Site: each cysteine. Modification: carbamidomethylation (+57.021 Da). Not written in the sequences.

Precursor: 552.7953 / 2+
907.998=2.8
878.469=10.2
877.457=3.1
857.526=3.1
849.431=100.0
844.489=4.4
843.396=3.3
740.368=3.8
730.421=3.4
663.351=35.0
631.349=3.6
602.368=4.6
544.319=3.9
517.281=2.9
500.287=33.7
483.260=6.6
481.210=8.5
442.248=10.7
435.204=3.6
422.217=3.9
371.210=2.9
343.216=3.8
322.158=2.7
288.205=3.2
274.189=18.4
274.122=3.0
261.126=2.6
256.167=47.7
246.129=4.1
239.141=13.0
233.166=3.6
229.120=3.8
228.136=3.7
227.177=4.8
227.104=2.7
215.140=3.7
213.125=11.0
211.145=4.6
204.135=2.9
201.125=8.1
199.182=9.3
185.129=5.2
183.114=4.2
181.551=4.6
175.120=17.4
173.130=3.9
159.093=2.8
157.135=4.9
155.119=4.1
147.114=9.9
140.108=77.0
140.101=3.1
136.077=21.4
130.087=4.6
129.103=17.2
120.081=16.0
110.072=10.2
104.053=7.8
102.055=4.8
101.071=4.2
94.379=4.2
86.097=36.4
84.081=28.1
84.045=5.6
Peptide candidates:
  AK[Propionyl]WYPEVR | very likely
Modifications: propionylation on K2 | Intensity explained: 49% | Backbone bonds with an ion: 6 of 7 | Precursor neutral mass: 1103.576 Da
Labelled peaks:
907.998=2.8 <unassigned>
878.469=10.2 <unassigned>
877.457=3.1 <unassigned>
857.526=3.1 <unassigned>
849.431=100.0 <y_6>
844.489=4.4 <unassigned>
843.396=3.3 <unassigned>
740.368=3.8 <unassigned>
730.421=3.4 <unassigned>
663.351=35.0 <y_5>
631.349=3.6 <unassigned>
602.368=4.6 <unassigned>
544.319=3.9 <unassigned>
517.281=2.9 <y_7++>
500.287=33.7 <y_4>
483.260=6.6 <y_4-NH3>
481.210=8.5 <unassigned>
442.248=10.7 <b_3>
435.204=3.6 <unassigned>
422.217=3.9 <unassigned>
371.210=2.9 <int. K[Propionyl]W>
343.216=3.8 <int. K[Propionyl]W-CO>
322.158=2.7 <unassigned>
288.205=3.2 <unassigned>
274.189=18.4 <y_2>
274.122=3.0 <unassigned>
261.126=2.6 <int. YP>
256.167=47.7 <b_2>
246.129=4.1 <unassigned>
239.141=13.0 <b_2-NH3>
233.166=3.6 <unassigned>
229.120=3.8 <int. EV>
228.136=3.7 <unassigned>
227.177=4.8 <unassigned>
227.104=2.7 <int. PE>
215.140=3.7 <unassigned>
213.125=11.0 <unassigned>
211.145=4.6 <unassigned>
204.135=2.9 <unassigned>
201.125=8.1 <int. EV-CO>
199.182=9.3 <unassigned>
185.129=5.2 <unassigned>
183.114=4.2 <unassigned>
181.551=4.6 <unassigned>
175.120=17.4 <y_1>
173.130=3.9 <unassigned>
159.093=2.8 <immonium W>
157.135=4.9 <unassigned>
155.119=4.1 <unassigned>
147.114=9.9 <unassigned>
140.108=77.0 <unassigned>
140.101=3.1 <unassigned>
136.077=21.4 <immonium Y>
130.087=4.6 <unassigned>
129.103=17.2 <unassigned>
120.081=16.0 <unassigned>
110.072=10.2 <unassigned>
104.053=7.8 <unassigned>
102.055=4.8 <immonium E>
101.071=4.2 <unassigned>
94.379=4.2 <unassigned>
86.097=36.4 <unassigned>
84.081=28.1 <unassigned>
84.045=5.6 <immonium E-H2O>

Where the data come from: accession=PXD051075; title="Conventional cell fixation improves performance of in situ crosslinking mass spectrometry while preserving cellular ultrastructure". The study's record names Escherichia coli and Homo sapiens. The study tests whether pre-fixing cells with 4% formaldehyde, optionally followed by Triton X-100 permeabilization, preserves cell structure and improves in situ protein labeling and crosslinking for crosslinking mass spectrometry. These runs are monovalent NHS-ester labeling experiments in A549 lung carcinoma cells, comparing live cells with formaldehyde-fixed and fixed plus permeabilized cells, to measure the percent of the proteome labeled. Proteolytic enzyme: trypsin. Instrument: Orbitrap Eclipse, HCD.